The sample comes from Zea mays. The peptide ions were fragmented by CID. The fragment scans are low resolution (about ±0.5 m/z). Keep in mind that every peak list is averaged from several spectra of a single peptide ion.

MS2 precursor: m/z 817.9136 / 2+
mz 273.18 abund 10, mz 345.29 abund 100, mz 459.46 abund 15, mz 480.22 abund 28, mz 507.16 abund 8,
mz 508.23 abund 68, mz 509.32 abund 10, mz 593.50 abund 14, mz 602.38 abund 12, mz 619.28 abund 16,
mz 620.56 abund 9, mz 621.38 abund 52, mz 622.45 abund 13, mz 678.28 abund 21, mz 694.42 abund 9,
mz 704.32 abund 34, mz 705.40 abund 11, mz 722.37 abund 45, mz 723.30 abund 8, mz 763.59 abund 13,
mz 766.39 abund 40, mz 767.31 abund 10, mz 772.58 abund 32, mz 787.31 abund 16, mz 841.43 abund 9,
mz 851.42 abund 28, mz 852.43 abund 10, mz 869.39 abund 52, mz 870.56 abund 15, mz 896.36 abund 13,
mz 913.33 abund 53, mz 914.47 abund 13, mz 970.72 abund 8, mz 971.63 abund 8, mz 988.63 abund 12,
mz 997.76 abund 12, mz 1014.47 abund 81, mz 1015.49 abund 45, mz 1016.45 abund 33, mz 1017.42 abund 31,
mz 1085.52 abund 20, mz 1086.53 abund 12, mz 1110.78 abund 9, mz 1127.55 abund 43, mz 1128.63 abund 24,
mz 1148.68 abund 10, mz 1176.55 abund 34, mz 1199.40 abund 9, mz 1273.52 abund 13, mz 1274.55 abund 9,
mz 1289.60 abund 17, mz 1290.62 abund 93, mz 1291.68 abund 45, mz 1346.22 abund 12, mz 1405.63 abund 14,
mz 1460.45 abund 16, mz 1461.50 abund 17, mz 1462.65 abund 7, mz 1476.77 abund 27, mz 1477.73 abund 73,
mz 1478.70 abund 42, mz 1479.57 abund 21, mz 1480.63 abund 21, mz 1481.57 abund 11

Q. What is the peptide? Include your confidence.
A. [TMT6plex]-DYLTFFC[Carbamidomethyl]LGNR
Confidence: high, 99%

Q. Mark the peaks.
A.
| m/z | ion |
|---|---|
| 345.29 | b1 |
| 480.22 | a2 |
| 508.23 | b2 |
| 509.32 | b2 isotope |
| 619.28 | y5 |
| 621.38 | b3 |
| 622.45 | b3 isotope |
| 694.42 | a4 |
| 704.32 | b4-H2O |
| 705.40 | b4-H2O isotope |
| 722.37 | b4 |
| 723.30 | b4 isotope |
| 766.39 | y6 |
| 767.31 | y6 isotope |
| 841.43 | a5 |
| 851.42 | b5-H2O |
| 852.43 | b5-H2O isotope |
| 869.39 | b5 |
| 870.56 | b5 isotope |
| 896.36 | y7-NH3 |
| 913.33 | y7 |
| 914.47 | y7 isotope |
| 1014.47 | y8 |
| 1015.49 | y8 isotope |
| 1127.55 | y9 |
| 1128.63 | y9 isotope |
| 1176.55 | b7 |
| 1289.60 | b8 |
| 1290.62 | y10 |
| 1291.68 | y10 isotope |

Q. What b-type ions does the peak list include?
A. b1, b2, b3, b4, b5, b7 and b8.

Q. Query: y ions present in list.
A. y5, y6, y7, y8, y9 and y10.